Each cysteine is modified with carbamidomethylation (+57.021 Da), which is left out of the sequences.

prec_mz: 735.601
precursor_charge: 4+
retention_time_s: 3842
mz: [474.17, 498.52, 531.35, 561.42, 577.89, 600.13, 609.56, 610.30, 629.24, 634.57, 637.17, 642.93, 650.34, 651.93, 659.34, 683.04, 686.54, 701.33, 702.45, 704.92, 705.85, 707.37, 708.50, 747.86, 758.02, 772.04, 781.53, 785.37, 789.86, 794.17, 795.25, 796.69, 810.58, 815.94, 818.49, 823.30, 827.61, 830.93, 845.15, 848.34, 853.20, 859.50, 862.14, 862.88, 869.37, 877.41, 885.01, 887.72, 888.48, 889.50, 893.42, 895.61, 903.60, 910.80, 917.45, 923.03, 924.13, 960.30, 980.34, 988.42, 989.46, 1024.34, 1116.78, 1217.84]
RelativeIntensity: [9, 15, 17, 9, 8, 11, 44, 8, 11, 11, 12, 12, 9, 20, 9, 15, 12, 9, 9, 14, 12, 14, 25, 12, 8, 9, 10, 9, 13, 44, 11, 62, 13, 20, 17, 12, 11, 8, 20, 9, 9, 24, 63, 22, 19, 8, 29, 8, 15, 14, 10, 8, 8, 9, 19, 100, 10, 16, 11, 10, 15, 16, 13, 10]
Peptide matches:
1. HADNKIDFQEFM[Oxidation]VMPVGAANFSEGLR (fair)
2. HADNKIDFQEFMVM[Oxidation]PVGAANFSEGLR (speculative)
Observed mass: 2938.375 Da
Fragment assignments for the leading candidate:
mz,ion
862.14,b14++
796.69,b13++
609.56,y12++
794.17,b7 or b21+++
708.50,y6
1116.78,b20++
893.42,y8
988.42,b17++
474.17,y4
561.42,y5

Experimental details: Sample species: Euglena gracilis. Experimental condition: strain: Z1; medium: Hutner's medium; material: flagellar fraction. Digestion enzyme: trypsin. Spectra from LTQ Orbitrap Velos, fragmentation method CID. Fragments were measured at unit resolution, so match them within 0.5 m/z.